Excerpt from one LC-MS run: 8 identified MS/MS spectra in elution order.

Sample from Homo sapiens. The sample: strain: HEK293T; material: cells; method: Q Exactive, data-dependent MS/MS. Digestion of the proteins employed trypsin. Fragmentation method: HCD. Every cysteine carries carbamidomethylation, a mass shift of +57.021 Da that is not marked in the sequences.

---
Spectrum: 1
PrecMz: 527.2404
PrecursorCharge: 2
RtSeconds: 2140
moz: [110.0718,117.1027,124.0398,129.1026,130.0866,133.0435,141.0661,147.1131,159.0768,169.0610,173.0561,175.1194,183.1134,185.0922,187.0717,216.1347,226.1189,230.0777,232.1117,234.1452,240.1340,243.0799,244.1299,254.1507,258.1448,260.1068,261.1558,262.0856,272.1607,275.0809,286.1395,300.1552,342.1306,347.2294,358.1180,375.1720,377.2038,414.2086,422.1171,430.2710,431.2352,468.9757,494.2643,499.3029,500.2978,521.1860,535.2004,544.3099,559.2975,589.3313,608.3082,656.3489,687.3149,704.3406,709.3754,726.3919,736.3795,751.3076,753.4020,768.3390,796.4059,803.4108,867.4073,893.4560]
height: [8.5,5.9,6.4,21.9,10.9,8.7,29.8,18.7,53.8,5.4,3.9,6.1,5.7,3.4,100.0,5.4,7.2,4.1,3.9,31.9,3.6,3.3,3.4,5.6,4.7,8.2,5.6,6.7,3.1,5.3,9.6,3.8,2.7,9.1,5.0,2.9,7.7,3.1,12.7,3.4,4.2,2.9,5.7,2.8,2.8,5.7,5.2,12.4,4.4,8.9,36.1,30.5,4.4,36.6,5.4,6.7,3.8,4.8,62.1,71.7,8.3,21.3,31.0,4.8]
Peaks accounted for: 129.1026 -> y1-H2O | 130.0866 -> y1-NH3 | 133.0435 -> immonium C(cam) | 147.1131 -> y1 | 159.0768 -> a2 | 169.0610 -> b2-H2O | 187.0717 -> b2 | 216.1347 -> y2-H2O | 232.1117 -> int(VC-CO) | 234.1452 -> y2 | 258.1448 -> a3 | 260.1068 -> int(VC) | 262.0856 -> int(NM[+15.9949]) | 275.0809 -> int(CN) | 286.1395 -> b3 | 347.2294 -> y3 | 375.1720 -> int(NM[+15.9949]I) | 422.1171 -> int(CNM[+15.9949]) | 494.2643 -> y4 | 521.1860 -> int(VCNM[+15.9949]) | 535.2004 -> int(CNM[+15.9949]I) | 544.3099 -> y5-CH4SO | 608.3082 -> y5 | 704.3406 -> y6-CH4SO | 751.3076 -> y6-NH3 | 768.3390 -> y6 | 803.4108 -> y7-CH4SO | 867.4073 -> y7
Likeliest peptide: GEVCNM[+15.9949]ISK
Confidence in the match: near certain
PTMs: oxidation on M6
Formula: C41H72N12O16S2
Error: +3.0 ppm

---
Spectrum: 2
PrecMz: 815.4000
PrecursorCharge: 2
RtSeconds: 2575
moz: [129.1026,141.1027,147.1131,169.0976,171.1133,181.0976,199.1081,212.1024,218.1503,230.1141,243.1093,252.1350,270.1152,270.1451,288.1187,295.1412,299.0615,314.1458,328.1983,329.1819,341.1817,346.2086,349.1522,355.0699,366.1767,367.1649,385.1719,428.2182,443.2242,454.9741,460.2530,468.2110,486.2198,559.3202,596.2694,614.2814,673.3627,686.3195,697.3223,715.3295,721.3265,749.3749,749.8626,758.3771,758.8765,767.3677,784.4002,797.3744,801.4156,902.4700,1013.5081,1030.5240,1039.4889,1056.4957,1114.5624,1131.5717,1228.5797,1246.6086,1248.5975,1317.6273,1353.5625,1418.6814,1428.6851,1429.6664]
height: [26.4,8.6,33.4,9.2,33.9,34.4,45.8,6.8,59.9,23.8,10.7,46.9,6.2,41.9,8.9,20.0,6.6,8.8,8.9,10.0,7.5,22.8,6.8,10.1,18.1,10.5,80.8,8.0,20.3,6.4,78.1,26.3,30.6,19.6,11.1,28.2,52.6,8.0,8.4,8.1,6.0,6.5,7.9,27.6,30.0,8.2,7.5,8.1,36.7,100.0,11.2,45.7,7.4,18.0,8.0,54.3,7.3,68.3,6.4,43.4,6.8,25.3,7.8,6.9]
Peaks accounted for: 129.1026 -> y1-H2O | 147.1131 -> y1 | 171.1133 -> int(PT-CO) | 181.0976 -> int(PT-H2O) | 199.1081 -> int(PT) | 212.1024 -> b2 | 218.1503 -> y2 | 230.1141 -> int(TQ) | 243.1093 -> int(QN) | 252.1350 -> int(PTA-H2O) | 270.1451 -> int(PTA) | 288.1187 -> int(TAD) | 295.1412 -> b3-H2O | 314.1458 -> int(NQA) | 328.1983 -> y3-H2O | 329.1819 -> y3-NH3 | 346.2086 -> y3 | 366.1767 -> b4-H2O | 385.1719 -> int(PTAD) | 443.2242 -> y4-NH3 | 460.2530 -> y4 | 486.2198 -> int(PTADT) | 559.3202 -> y5 | 614.2814 -> int(PTADTQ) | 673.3627 -> y6 | 749.3749 -> y14-H2O²⁺ | 749.8626 -> y14-NH3²⁺ | 758.3771 -> y14²⁺ | 758.8765 -> y14²⁺ 13C | 784.4002 -> y7-NH3 | 801.4156 -> y7 | 902.4700 -> y8 | 1013.5081 -> y9-NH3 | 1030.5240 -> y9 | 1114.5624 -> y10-NH3 | 1131.5717 -> y10 | 1228.5797 -> y11-H2O | 1246.6086 -> y11 | 1317.6273 -> y12 | 1418.6814 -> y13
Likeliest peptide: [+43.0058]-APTADTQTQNVNQAK
Confidence in the match: near certain
PTMs: carbamylation on the N-terminus
Formula: C65H108N22O27
Error: +6.1 ppm

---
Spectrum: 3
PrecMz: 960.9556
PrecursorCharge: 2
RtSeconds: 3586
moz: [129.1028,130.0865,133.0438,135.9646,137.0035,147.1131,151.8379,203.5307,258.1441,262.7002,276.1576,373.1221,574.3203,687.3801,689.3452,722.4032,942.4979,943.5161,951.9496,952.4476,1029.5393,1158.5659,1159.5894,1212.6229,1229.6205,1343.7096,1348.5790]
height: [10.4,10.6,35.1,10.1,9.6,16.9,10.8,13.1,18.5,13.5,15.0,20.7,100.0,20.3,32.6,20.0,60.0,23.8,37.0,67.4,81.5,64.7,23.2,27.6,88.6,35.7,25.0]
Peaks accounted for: 129.1028 -> y1-H2O | 130.0865 -> y1-NH3 | 133.0438 -> immonium C(cam) | 147.1131 -> y1 | 258.1441 -> y2-H2O | 276.1576 -> y2 | 373.1221 -> b3-H2O | 574.3203 -> y5 | 689.3452 -> y6 | 942.4979 -> y8 | 951.9496 -> prec-H2O²⁺ | 952.4476 -> prec-NH3²⁺ | 1029.5393 -> y9 | 1158.5659 -> y10 | 1229.6205 -> y11
Likeliest peptide: ETCSTLAESPRN[+0.9840]GLQEK
Confidence in the match: very likely
PTMs: deamidation on N12
Formula: C77H129N23O32S
Error: +3.7 ppm

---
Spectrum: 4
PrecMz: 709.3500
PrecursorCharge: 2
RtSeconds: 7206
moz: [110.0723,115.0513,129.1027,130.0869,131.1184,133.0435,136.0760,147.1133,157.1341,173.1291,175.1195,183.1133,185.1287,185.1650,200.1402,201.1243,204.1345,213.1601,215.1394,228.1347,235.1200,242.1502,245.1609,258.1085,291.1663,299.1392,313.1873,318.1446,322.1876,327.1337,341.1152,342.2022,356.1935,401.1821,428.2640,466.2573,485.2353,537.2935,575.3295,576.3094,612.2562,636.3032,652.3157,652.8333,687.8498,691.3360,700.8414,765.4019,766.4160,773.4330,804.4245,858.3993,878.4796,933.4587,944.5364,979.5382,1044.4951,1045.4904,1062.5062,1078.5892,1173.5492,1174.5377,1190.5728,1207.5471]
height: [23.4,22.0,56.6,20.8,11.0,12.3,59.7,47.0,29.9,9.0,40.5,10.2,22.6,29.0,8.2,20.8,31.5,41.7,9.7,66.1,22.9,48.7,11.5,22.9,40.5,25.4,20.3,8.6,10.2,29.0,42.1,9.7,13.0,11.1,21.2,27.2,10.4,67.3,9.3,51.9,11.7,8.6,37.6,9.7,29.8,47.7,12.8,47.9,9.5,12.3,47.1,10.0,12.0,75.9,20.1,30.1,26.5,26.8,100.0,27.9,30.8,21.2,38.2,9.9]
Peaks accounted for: 115.0513 -> b1 | 129.1027 -> y1-H2O | 130.0869 -> y1-NH3 | 147.1133 -> y1 | 200.1402 -> a2 | 204.1345 -> y2 | 228.1347 -> b2 | 242.1502 -> int(LQ) | 258.1085 -> int(QE) | 291.1663 -> y3 | 356.1935 -> b3 | 485.2353 -> b4 | 576.3094 -> y5 | 636.3032 -> b11²⁺ | 691.3360 -> y6 | 700.8414 -> prec-NH3²⁺ | 804.4245 -> y7 | 933.4587 -> y8 | 1044.4951 -> y9-H2O | 1045.4904 -> y9-NH3 | 1062.5062 -> y9 | 1173.5492 -> y10-NH3 | 1190.5728 -> y10
Likeliest peptide: [+43.0058]-ALQEEIDRESGK
Confidence in the match: near certain
PTMs: carbamylation on the N-terminus
Formula: C57H96N18O24
Error: +0.7 ppm

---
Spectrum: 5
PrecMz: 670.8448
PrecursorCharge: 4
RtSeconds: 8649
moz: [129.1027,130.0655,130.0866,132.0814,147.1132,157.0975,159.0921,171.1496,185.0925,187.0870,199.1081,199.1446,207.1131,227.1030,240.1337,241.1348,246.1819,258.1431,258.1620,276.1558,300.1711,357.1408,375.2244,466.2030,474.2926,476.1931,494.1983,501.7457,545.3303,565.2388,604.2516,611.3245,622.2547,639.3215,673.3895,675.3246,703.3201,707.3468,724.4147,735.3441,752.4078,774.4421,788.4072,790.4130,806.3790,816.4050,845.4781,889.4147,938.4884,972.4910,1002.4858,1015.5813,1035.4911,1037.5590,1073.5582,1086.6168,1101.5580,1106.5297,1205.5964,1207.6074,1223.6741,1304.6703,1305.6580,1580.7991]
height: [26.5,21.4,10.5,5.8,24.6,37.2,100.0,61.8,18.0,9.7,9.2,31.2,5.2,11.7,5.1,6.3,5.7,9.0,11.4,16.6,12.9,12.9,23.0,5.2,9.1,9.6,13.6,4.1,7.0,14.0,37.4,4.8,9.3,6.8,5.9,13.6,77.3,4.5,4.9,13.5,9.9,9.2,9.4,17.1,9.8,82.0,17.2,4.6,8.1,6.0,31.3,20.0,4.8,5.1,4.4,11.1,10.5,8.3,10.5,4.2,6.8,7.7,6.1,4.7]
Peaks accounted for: 129.1027 -> y1-H2O | 130.0866 -> y1-NH3 | 147.1132 -> y1 | 159.0921 -> immonium W | 171.1496 -> int(VV-CO) | 199.1446 -> int(VV) | 258.1431 -> y2-H2O | 276.1558 -> y2 | 300.1711 -> int(LW) | 357.1408 -> int(PGSD) | 375.2244 -> y3 | 474.2926 -> y4 | 476.1931 -> b4 | 494.1983 -> int(PGSDH) | 501.7457 -> b8²⁺ | 545.3303 -> y5 | 565.2388 -> int(PGSDHA) | 604.2516 -> b5 | 639.3215 -> b6-CH4SO | 673.3895 -> y6 | 675.3246 -> a6 | 703.3201 -> b6 | 752.4078 -> b7-CH4SO | 774.4421 -> y7 | 788.4072 -> a7 | 790.4130 -> y16²⁺ | 816.4050 -> b7 | 845.4781 -> y8 | 938.4884 -> b8-CH4SO | 1002.4858 -> b8 | 1015.5813 -> y10 | 1037.5590 -> b9-CH4SO | 1073.5582 -> a9 | 1086.6168 -> y11 | 1101.5580 -> b9 | 1223.6741 -> y12
Likeliest peptide: M[+15.9949]RGDQVLWVPGSDHAGIATQAVVEK
Confidence in the match: near certain
PTMs: oxidation on M1
Formula: C116H186N34O37S
Error: +2.3 ppm

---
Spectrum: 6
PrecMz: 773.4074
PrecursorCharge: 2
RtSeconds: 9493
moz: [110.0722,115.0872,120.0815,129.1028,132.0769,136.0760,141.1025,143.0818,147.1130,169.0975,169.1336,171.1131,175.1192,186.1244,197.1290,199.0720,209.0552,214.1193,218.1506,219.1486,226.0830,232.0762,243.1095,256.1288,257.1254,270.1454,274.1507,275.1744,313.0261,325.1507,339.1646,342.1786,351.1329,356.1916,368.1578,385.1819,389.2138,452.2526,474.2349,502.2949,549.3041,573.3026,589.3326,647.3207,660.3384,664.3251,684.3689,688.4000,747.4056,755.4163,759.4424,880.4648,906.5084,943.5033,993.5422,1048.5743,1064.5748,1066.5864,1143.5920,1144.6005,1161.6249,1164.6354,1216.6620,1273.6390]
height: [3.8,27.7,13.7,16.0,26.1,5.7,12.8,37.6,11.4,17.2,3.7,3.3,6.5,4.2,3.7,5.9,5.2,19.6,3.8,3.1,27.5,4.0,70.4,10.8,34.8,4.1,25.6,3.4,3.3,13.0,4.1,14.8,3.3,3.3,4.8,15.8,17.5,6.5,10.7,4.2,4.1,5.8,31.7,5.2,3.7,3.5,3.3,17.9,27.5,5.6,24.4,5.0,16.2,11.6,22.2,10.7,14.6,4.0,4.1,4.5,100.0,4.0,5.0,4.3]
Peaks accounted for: 115.0872 -> a1 | 120.0815 -> immonium F | 129.1028 -> y1-H2O | 141.1025 -> int(PA-CO) | 143.0818 -> b1 | 147.1130 -> y1 | 169.0975 -> int(PA) | 171.1131 -> int(AV) | 218.1506 -> y2 | 243.1095 -> int(NQ) | 256.1288 -> int(PAS) | 257.1254 -> b2 | 275.1744 -> y3 | 356.1916 -> int(LNGA) | 368.1578 -> b3-NH3 | 385.1819 -> b3 | 389.2138 -> y4 | 474.2349 -> int(PASFA) | 502.2949 -> y5 | 573.3026 -> int(PASFAV) | 589.3326 -> y6 | 688.4000 -> y7 | 759.4424 -> y8 | 906.5084 -> y9 | 993.5422 -> y10 | 1064.5748 -> y11 | 1144.6005 -> y12-NH3 | 1161.6249 -> y12
Likeliest peptide: [+43.0058]-VNQPASFAVSLNGAK
Confidence in the match: near certain
PTMs: carbamylation on the N-terminus
Formula: C67H108N20O22
Error: +3.6 ppm

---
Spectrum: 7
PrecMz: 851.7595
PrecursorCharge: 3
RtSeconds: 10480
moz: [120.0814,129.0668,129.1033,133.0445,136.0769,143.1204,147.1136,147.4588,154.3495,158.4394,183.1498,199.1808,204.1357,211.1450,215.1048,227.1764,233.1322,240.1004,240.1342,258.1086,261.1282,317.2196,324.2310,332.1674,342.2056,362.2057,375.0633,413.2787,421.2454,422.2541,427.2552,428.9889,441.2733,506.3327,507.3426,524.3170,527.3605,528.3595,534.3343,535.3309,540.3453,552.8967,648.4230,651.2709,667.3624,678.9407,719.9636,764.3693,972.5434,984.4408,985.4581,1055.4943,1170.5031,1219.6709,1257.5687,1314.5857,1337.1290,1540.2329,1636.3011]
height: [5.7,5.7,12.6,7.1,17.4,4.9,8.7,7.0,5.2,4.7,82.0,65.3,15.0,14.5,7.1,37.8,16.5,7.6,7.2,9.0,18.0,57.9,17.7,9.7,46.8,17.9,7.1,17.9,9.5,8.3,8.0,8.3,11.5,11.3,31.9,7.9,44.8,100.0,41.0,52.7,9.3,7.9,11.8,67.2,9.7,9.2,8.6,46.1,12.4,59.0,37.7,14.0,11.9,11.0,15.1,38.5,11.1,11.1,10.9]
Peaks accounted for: 129.1033 -> y1-H2O | 133.0445 -> immonium C(cam) | 136.0769 -> immonium Y | 147.1136 -> y1 | 199.1808 -> a2 | 227.1764 -> b2 | 342.2056 -> b3 | 362.2057 -> y3 | 413.2787 -> a4 | 427.2552 -> int(IDVV) | 441.2733 -> b4 | 540.3453 -> b5 | 651.2709 -> y5 | 764.3693 -> y6 | 984.4408 -> y8 | 1055.4943 -> y9 | 1170.5031 -> y10 | 1257.5687 -> y11 | 1314.5857 -> y12
Likeliest peptide: IIDVVK[+43.0058]TGIEQGSDAGYLCESQK
Confidence in the match: near certain
PTMs: carbamylation on K6
Formula: C108H177N29O40S
Error: +5.4 ppm

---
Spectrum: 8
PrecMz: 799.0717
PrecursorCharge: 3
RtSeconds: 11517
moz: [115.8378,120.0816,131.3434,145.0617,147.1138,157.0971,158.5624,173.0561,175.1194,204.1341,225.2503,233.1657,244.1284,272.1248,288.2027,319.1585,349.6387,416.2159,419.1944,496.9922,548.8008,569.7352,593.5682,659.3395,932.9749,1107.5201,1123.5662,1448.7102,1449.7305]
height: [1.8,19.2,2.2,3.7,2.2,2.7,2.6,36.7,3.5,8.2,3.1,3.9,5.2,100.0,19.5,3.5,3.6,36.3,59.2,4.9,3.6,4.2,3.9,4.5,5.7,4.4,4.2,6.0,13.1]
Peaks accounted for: 120.0816 -> immonium F | 145.0617 -> a1 | 147.1138 -> y1 | 173.0561 -> b1 | 204.1341 -> y2 | 244.1284 -> a2 | 272.1248 -> b2 | 319.1585 -> y3 | 416.2159 -> y4 | 419.1944 -> b3 | 659.3395 -> y6 | 932.9749 -> b17²⁺ | 1123.5662 -> y10
Likeliest peptide: [+43.0058]-EVFLPSTPGLGMHVEVKDPDGK
Confidence in the match: very likely
PTMs: carbamylation on the N-terminus
Formula: C106H167N27O34S
Error: +1.8 ppm